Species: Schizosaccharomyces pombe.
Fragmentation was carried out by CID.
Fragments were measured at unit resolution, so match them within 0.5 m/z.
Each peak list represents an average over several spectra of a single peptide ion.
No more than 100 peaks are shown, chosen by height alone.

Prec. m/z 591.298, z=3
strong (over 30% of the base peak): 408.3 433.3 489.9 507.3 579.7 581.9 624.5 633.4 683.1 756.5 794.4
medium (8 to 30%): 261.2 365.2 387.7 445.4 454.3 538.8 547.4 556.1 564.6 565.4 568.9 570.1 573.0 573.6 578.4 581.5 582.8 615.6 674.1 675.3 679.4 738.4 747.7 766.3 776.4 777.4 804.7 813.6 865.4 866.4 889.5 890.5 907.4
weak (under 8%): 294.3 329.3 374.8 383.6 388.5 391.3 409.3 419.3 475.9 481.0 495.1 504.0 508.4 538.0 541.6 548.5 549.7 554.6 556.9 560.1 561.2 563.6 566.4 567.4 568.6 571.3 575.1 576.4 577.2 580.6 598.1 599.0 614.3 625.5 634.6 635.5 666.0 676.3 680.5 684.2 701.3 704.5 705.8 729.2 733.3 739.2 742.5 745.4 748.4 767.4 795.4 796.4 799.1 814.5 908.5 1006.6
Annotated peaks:
mz,ion
261.2,y2
365.2,b3
408.3,y3
409.3,y3 13C
433.3,b8^2+
454.3,y8^2+
489.9,b9^2+
507.3,y4
508.4,y4 13C
547.4,b10^2+
578.4,y5
624.5,b12-H2O^2+
633.4,b12^2+
679.4,y6
680.5,y6 13C
683.1,b13^2+
704.5,y13^2+
756.5,b14^2+
766.3,b7
767.4,b7 13C
776.4,y7-H2O
794.4,y7
795.4,y7 13C
813.6,b15^2+
865.4,b8
866.4,b8 13C
889.5,y8-H2O
890.5,y8-H2O 13C
907.4,y8
908.5,y8 13C
1006.6,y9
Proposed sequence: HNLPGSC[+57.0215]VLDTAVFNK, 0.99
PTMs: carbamidomethylation on C7; Matched intensity: 55%; Cleavages seen: 10 of 15; From protein: Long-chain-fatty-acid--CoA ligase 1 (lcf1, O60135); Protein positions: 379-394; Species: Schizosaccharomyces pombe; Order taken from the database: H1-L3, P4-C7